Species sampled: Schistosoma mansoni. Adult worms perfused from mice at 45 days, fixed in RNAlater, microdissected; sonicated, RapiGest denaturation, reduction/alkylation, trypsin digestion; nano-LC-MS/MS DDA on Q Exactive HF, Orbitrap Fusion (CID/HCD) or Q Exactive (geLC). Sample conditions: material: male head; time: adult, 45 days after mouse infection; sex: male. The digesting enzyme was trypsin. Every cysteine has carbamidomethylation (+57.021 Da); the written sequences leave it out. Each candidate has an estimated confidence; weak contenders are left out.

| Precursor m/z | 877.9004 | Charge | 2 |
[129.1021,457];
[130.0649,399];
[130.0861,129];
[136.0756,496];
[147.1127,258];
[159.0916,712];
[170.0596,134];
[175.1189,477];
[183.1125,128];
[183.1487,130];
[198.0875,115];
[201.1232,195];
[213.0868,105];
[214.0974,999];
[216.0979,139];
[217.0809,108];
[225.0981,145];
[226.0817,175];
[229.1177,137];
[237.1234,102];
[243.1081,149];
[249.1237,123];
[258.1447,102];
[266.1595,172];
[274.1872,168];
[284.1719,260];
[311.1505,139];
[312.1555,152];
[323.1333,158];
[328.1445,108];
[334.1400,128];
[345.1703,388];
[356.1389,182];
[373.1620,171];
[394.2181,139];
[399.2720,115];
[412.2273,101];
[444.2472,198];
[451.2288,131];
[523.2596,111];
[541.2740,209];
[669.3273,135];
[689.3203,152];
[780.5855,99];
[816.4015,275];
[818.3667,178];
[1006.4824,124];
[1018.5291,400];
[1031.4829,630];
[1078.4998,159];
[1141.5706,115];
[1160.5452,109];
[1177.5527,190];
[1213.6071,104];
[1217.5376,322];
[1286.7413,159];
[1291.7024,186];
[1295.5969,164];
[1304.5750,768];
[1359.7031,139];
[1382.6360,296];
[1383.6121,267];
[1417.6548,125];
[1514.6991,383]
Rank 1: WWSTYSQFQEQHK (firm)
Error: +0.8 ppm
Matched intensity: 35%
Bond coverage: 9 of 12
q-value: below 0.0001
Observed mass: 1753.786 Da
Peaks accounted for:
- 129.1021: y1-H2O+
- 130.0861: y1-NH3+
- 136.0756: imm(Y)
- 147.1127: y1+
- 159.0916: imm(W)
- 266.1595: y2-H2O+
- 284.1719: y2+
- 345.1703: a2+
- 373.1620: b2+
- 394.2181: y3-H2O+
- 412.2273: y3+
- 523.2596: y4-H2O+
- 541.2740: y4+
- 669.3273: y5+
- 816.4015: y6+
- 1031.4829: y8+
- 1295.5969: y10+
- 1382.6360: y11+